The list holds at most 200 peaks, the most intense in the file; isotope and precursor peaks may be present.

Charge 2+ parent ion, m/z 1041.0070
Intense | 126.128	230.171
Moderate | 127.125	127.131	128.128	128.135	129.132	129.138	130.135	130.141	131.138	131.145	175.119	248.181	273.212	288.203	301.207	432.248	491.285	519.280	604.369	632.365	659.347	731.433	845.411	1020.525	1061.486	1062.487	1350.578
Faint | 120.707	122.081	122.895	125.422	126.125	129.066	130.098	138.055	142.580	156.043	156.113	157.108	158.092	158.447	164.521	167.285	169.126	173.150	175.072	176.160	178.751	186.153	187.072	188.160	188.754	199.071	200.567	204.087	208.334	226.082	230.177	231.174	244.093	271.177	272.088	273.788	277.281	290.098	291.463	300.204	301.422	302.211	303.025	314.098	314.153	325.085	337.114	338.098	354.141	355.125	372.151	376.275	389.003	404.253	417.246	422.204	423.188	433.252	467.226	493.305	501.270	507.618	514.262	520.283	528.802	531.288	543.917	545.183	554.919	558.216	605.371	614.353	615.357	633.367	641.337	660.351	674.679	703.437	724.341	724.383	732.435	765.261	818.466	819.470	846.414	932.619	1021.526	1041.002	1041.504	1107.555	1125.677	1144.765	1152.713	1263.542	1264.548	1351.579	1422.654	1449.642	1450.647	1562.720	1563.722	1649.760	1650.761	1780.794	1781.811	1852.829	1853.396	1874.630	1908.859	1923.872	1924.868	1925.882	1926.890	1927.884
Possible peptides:
* [+229.1629]-AMSLVSSDSEGEQNELR (confidence 0.99)
Modifications: a TMT 6/10/11-plex tag on the N-terminus; Precursor error: +2.4 ppm; Share of listed intensity explained: 87%; Protein match: Inositol 1,4,5-trisphosphate-gated calcium channel ITPR1 (Itpr1, P11881); Location: 2679-2695; Organism: Mus musculus; Residues the ladder does not order: S7-D8, G11-E12
Interpreted peaks: 126.125 reporter ion, 126.128 reporter ion, 127.125 reporter ion, 127.131 reporter ion, 128.128 reporter ion, 128.135 reporter ion, 129.132 reporter ion, 129.138 reporter ion, 130.135 reporter ion, 130.141 reporter ion, 131.138 reporter ion, 131.145 reporter ion, 157.108 y1-H2O, 158.092 y1-NH3, 175.072 int SS, 175.119 y1, 187.072 int EG, 226.082 int NE-H2O, 230.171 whole tag, 231.174 whole tag M+1, 244.093 int NE, 271.177 y2-NH3, 272.088 int SSD-H2O, 273.212 a1, 288.203 y2, 290.098 int SSD, 301.207 b1, 302.211 b1 M+1, 354.141 int EQN-H2O, 372.151 int EQN, 404.253 a2, 417.246 y3, 432.248 b2, 433.252 b2 M+1, 491.285 a3, 501.270 b3-H2O, 514.262 y4-NH3, 519.280 b3, 520.283 b3 M+1, 531.288 y4, 604.369 a4, 605.371 a4 M+1, 614.353 b4-H2O, 615.357 b4-H2O M+1, 632.365 b4, 633.367 b4 M+1, 641.337 y5-H2O, 659.347 y5, 660.351 y5 M+1, 703.437 a5, 731.433 b5, 732.435 b5 M+1, 818.466 b6, 819.470 b6 M+1, 845.411 y7, 846.414 y7 M+1, 1020.525 b8, 1021.526 b8 M+1, 1041.002 precursor++, 1041.504 precursor++ M+1, 1061.486 y9, 1062.487 y9 M+1, 1107.555 b9, 1263.542 y11, 1264.548 y11 M+1, 1350.578 y12, 1351.579 y12 M+1, 1422.654 b12, 1449.642 y13, 1450.647 y13 M+1, 1562.720 y14, 1563.722 y14 M+1, 1649.760 y15, 1650.761 y15 M+1, 1780.794 y16, 1781.811 y16 M+1

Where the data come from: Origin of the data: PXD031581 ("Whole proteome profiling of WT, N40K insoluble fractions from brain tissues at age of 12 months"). The sample material stems from Mus musculus. Recorded for this sample: run type: fraction series; material: hippocampus; time: 12 months of age; extract: RIPA-insoluble fraction (8 M urea, 2% SDS); tmt mix: wild type and N40K transgenic; fraction: 36. The protease used was trypsin. The measurements used Q Exactive HF as the mass spectrometer and HCD for fragmentation.